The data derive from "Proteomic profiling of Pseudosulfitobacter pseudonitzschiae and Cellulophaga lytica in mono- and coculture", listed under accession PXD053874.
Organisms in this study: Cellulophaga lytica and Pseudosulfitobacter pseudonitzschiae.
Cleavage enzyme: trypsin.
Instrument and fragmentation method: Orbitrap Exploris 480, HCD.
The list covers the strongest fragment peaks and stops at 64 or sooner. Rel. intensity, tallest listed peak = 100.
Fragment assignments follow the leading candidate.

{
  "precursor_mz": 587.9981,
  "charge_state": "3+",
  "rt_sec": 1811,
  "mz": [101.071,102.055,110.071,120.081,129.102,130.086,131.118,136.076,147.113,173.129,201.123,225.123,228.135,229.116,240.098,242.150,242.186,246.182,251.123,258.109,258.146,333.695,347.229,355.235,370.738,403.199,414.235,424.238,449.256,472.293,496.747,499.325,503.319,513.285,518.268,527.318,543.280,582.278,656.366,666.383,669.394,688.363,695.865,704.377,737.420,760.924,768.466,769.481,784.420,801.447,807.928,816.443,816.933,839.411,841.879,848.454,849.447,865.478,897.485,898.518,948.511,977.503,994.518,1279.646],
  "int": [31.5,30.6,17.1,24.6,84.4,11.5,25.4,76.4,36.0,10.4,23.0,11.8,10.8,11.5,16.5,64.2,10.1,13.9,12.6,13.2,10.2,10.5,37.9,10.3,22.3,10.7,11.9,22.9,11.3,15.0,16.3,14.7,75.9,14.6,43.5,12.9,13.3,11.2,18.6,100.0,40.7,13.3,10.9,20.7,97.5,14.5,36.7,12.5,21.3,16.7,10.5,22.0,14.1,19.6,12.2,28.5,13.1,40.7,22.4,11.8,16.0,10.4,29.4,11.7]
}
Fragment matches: y6 666.383, y7 737.420, y1-H2O 129.102, imm. Y 136.076, y5 503.319, b2 242.150, b6 669.394, y8 865.478, y3 347.229, b7 768.466, y1 147.113, imm. Q 101.071, imm. E 102.055, y9 994.518, y8-NH3 848.454, internal-VT 201.123, y8-H2O^2+ 424.238, y15-NH3^2+ 816.443, y13^2+ 704.377, internal-EQ-H2O 240.098, b9^2+ 513.285, y14^2+ 760.924, y2 246.182, internal-EQ 258.109, internal-KDAV 414.235, b2-NH3 225.123, y12 1279.646, internal-VE 229.116, y1-NH3 130.086, b8^2+ 449.256, y13-NH3^2+ 695.865, y6^2+ 333.695, internal-VT-CO 173.129, y9-NH3 977.503, b3 355.235, internal-GVT 258.146, internal-IK 242.186
Proposed peptide: IQIKDAVEQAYGVTVK (very strong)
Error: +3.0 ppm
Bond coverage: 12 of 15
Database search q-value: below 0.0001
Protein: Large ribosomal subunit protein uL23 (rplW, F0REZ4)